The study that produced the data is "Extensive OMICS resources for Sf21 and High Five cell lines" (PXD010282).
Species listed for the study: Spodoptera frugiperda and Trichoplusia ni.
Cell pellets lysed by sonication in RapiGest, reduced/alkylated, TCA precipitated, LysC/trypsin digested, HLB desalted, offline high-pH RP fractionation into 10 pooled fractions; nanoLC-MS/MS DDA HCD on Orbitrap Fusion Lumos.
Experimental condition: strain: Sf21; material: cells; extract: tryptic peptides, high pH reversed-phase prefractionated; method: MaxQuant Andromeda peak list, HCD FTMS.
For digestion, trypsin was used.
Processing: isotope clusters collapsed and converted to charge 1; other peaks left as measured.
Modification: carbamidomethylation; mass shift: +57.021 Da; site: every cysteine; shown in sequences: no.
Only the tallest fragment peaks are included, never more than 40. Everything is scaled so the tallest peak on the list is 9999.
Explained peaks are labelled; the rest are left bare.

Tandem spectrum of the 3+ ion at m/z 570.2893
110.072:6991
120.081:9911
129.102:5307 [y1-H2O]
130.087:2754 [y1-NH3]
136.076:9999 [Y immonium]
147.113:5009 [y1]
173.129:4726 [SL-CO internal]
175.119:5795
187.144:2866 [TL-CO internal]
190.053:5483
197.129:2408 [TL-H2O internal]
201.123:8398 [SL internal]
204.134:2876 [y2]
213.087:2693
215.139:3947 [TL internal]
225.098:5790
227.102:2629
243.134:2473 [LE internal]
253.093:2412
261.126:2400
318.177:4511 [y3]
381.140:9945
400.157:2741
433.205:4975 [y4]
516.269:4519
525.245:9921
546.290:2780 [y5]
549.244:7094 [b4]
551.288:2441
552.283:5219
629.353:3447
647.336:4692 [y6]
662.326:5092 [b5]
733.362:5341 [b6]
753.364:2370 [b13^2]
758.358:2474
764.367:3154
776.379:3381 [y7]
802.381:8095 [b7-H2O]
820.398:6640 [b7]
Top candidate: DRNYLASLETLDNGK, near certain, 99%
Mass error: +1.9 ppm
Share of listed intensity explained: 55%
Bond coverage: 11 of 14
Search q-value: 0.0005
Protein's organism: Spodoptera frugiperda
Residues the ladder does not order: D1-Y4